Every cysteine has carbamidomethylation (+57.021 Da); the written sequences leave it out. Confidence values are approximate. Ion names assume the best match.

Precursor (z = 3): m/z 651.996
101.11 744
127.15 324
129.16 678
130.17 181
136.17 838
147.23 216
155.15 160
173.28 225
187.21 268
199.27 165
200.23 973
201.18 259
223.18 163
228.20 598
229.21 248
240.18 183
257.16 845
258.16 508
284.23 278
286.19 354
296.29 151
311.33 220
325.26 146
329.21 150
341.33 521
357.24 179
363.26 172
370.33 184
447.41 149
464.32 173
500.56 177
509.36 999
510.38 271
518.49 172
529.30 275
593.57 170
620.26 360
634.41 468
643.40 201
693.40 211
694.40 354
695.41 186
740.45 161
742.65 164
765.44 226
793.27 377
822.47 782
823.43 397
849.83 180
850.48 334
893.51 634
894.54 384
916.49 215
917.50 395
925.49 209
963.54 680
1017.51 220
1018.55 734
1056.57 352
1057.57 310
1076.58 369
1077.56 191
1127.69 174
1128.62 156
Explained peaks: 509.36 (y4), 257.16 (b3), 136.17 (Imm-Y), 822.47 (y8), 101.11 (a2), 129.16 (b2 or y1-H2O), 893.51 (y9), 823.43 (y8 isotope), 894.54 (y9 isotope), 793.27 (y15^2+), 694.40 (y6), 1056.57 (y10), 284.23 (y2), 510.38 (y4 isotope), 765.44 (y7), 147.23 (y1), 695.41 (y6 isotope), 370.33 (b4), 240.18 (b3-NH3), 849.83 (y16^2+), 1127.69 (y11), 742.65 (y14^2+), 1128.62 (y11 isotope), 447.41 (y9^2+)
Top candidate: GAQLTVEQAYAGAGQPQHK (prob. 99%)
Chemical formula: C84H132N26O28; Cleavages seen: 12 of 18; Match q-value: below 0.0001; Residues whose order the peaks leave open: G1-Q3, V6-Q8, G14-Q15, P16-Q17

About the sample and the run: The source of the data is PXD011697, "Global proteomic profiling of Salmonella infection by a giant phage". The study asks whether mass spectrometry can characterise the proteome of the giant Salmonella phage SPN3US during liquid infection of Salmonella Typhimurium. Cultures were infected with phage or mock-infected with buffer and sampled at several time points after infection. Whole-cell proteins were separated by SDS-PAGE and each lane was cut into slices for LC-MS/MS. Conditions of this sample: organism: Salmonella enterica serovar Typhimurium; material: cells; medium: M9CA medium with glucose. Protein digestion was performed with trypsin. Data were collected on Orbitrap Fusion Lumos. Fragment m/z values are accurate only to about 0.5.